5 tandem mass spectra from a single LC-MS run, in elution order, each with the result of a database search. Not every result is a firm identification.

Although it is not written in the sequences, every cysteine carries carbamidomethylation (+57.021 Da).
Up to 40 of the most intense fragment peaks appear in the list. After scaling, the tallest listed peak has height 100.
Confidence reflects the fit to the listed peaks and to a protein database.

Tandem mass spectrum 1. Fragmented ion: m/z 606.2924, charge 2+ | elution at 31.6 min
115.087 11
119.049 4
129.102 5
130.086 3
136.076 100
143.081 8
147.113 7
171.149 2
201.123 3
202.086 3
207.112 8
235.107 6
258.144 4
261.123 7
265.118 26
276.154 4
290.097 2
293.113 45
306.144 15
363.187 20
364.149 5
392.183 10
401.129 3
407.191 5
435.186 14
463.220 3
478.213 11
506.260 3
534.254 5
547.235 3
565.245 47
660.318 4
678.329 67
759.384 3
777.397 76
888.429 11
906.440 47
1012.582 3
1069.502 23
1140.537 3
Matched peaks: 115.087 -> a2; 129.102 -> y1-H2O; 130.086 -> y1-NH3; 136.076 -> imm(Y); 143.081 -> b2; 147.113 -> y1; 201.123 -> internal-LS; 207.112 -> internal-AY-CO; 235.107 -> internal-AY; 258.144 -> y2-H2O; 265.118 -> internal-YE-CO; 276.154 -> y2; 290.097 -> internal-SDS; 293.113 -> internal-YE; 306.144 -> b3; 363.187 -> y3; 364.149 -> internal-AYE; 392.183 -> internal-YEV; 407.191 -> a4; 435.186 -> b4; 463.220 -> internal-AYEV; 478.213 -> y4; 506.260 -> a5; 534.254 -> b5; 547.235 -> y5-H2O; 565.245 -> y5; 660.318 -> y6-H2O; 678.329 -> y6; 759.384 -> y7-H2O; 777.397 -> y7; 888.429 -> y8-H2O; 906.440 -> y8; 1069.502 -> y9; 1140.537 -> y10
Rank 1: AAYEVLSDSEK
Posterior probability: 99%
Theoretical neutral mass: 1210.5717 Da; Cleavages seen: 10 of 10; Measured neutral mass: 1210.570 Da

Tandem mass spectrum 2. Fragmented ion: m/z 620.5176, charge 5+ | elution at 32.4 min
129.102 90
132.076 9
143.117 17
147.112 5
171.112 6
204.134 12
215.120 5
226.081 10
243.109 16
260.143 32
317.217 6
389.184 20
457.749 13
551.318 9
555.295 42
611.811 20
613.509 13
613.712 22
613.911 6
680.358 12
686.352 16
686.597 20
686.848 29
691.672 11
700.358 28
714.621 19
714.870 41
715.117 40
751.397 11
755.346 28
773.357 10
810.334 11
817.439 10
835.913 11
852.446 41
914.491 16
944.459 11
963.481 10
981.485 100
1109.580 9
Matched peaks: 129.102 -> y1-H2O; 147.112 -> y1; 204.134 -> y2; 317.217 -> y3; 389.184 -> internal-MKE; 551.318 -> y5; 555.295 -> y10++; 611.811 -> y11-H2O++; 680.358 -> y6; 751.397 -> y7; 852.446 -> y8; 963.481 -> y9-H2O; 981.485 -> y9; 1109.580 -> y10
Rank 1: (pyro)-QTKTFAPEEISAMVLTKMKETAEAYLGK
Posterior probability: 90%
Theoretical neutral mass: 3097.5716 Da; Cleavages seen: 9 of 27; Measured neutral mass: 3097.552 Da

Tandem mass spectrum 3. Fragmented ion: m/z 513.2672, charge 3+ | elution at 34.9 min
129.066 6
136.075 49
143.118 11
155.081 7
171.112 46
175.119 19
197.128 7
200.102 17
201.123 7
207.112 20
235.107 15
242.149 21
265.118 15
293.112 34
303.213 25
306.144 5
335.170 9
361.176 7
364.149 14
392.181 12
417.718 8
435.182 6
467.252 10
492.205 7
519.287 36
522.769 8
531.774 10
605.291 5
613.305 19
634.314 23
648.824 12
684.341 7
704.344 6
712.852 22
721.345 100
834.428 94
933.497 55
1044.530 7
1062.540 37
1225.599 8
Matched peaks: 129.066 -> internal-GA; 136.075 -> imm(Y); 143.118 -> a2; 171.112 -> b2; 175.119 -> y1; 200.102 -> internal-GAA; 201.123 -> internal-LS; 207.112 -> internal-AY-CO; 235.107 -> internal-AY; 242.149 -> b3; 265.118 -> internal-YE-CO; 293.112 -> internal-YE; 303.213 -> y2; 306.144 -> internal-AAY; 361.176 -> y6++; 364.149 -> internal-AYE; 392.181 -> internal-YEV; 417.718 -> y7++; 467.252 -> y8++; 519.287 -> y4; 522.769 -> y9-H2O++; 531.774 -> y9++; 605.291 -> b6; 613.305 -> y10++; 634.314 -> y5; 648.824 -> y11++; 684.341 -> y12++; 704.344 -> y13-NH3++; 712.852 -> y13++; 721.345 -> y6; 834.428 -> y7; 933.497 -> y8; 1044.530 -> y9-H2O; 1062.540 -> y9; 1225.599 -> y10
Rank 1: LGAAYEVLSDSEKR
Posterior probability: 99%
Theoretical neutral mass: 1536.7784 Da; Cleavages seen: 12 of 13; Measured neutral mass: 1536.780 Da

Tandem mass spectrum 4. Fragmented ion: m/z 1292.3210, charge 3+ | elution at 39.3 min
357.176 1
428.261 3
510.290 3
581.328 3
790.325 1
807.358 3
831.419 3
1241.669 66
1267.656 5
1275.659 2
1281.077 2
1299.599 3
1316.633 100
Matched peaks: 357.176 -> internal-NEL; 510.290 -> y4; 581.328 -> y5; 831.419 -> y7; 1299.599 -> y11-NH3; 1316.633 -> y11
Rank 1: (carb)-VNDAEKFAEEDKKLKERIDTRNELESYAYSLK
Posterior probability: 60%
Measured neutral mass: 3873.941 Da

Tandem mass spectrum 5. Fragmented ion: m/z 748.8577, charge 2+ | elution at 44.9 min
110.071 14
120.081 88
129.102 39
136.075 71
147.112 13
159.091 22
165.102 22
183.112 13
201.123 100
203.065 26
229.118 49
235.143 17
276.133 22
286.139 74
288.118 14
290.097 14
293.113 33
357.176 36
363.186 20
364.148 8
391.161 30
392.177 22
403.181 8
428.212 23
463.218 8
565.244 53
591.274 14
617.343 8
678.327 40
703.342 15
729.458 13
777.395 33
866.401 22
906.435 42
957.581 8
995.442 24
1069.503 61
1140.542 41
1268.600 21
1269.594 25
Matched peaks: 129.102 -> y1-H2O; 136.075 -> imm(Y); 147.112 -> y1; 201.123 -> a2; 203.065 -> internal-SD; 229.118 -> b2; 286.139 -> b3; 290.097 -> internal-SDS; 293.113 -> internal-YE; 357.176 -> b4; 363.186 -> y3; 364.148 -> internal-AYE; 392.177 -> internal-YEV; 403.181 -> internal-LSDS; 428.212 -> b5; 463.218 -> internal-AYEV; 565.244 -> y5; 591.274 -> b6; 678.327 -> y6; 777.395 -> y7; 906.435 -> y8; 1069.503 -> y9; 1140.542 -> y10; 1268.600 -> y12; 1269.594 -> y12 isotope
Rank 1: DLGAAYEVLSDSEK
Posterior probability: 99%
Theoretical neutral mass: 1495.7042 Da; Cleavages seen: 10 of 13; Measured neutral mass: 1495.701 Da

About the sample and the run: The sample analysed here came from Homo sapiens. For these spectra the fragmentation method was HCD.